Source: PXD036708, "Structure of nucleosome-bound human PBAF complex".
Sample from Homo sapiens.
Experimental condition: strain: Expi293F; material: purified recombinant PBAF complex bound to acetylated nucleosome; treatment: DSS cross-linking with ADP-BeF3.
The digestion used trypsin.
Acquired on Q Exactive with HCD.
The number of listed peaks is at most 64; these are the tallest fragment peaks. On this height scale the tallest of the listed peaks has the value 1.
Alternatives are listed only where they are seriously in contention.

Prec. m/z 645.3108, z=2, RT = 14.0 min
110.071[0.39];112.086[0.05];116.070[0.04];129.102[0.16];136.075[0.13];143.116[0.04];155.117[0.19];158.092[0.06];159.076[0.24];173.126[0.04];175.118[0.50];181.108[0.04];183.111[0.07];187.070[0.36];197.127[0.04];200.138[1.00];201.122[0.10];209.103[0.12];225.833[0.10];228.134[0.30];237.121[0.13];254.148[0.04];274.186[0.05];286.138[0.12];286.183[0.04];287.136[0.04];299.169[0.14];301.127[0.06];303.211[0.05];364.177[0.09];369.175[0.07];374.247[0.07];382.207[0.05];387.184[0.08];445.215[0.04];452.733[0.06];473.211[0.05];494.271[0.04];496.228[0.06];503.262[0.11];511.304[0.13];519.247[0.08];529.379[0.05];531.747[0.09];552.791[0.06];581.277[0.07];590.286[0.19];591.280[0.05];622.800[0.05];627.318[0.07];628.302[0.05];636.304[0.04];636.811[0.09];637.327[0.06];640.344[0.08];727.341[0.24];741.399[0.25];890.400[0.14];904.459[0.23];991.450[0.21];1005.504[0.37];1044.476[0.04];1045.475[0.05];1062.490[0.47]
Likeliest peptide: [+57.0215]-AVATYHANTER
Conf.: 80%
Observed mass: 1288.607 Da
What each peak is:
ion	m/z
imm H	110.071
imm R-NH3	112.086
imm Y	136.075
y1-NH3	158.092
y1	175.118
int(HA-CO)	181.108
a2	200.138
int(HA)	209.103
b2	228.134
y2-NH3	287.136
b3	299.169
int(YH)	301.127
y6++	364.177
b4-H2O	382.207
int(ATYH)	473.211
y8++	496.228
y4	519.247
y9++	531.747
y10++	581.277
y5	590.286
parent-H2O++	636.304
y6	727.341
y7	890.400
y8	991.450
y9-H2O	1044.476
y9-NH3	1045.475
y9	1062.490